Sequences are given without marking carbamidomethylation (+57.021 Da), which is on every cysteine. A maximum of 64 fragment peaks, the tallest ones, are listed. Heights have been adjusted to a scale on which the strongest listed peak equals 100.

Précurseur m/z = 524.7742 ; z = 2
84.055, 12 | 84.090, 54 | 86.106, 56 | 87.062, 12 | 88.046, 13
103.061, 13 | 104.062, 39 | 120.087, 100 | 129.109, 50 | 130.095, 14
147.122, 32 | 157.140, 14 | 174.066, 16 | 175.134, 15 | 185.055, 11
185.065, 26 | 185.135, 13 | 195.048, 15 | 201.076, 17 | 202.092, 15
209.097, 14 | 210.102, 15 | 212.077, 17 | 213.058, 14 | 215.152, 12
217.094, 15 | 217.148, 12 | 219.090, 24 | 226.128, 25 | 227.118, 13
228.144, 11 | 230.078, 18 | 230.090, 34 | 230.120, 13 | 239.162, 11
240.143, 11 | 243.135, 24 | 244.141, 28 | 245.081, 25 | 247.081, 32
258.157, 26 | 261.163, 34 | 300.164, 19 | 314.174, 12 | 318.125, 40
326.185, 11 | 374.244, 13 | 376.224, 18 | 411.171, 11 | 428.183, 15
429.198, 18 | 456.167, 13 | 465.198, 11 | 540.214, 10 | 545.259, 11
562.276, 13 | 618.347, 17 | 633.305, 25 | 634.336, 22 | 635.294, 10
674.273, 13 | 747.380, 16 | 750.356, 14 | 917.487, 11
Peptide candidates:
1. MDALEITQK, probability 90%
Mods: none
Molecular formula: C44H77N11O16S
Monoisotopic mass: 1047.5270 Da
Mass error: +6.5 ppm
Backbone bonds with an ion: 3 of 8
Protein: Succinyl-diaminopimelate desuccinylase (dapE, O25002)
Residues: 1-9
Precursor neutral mass: 1047.534 Da
Peak labels: y3 376.22, y5 618.35, y8 917.49

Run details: Recorded for this sample: organism: Helicobacter pylori. enzyme=trypsin.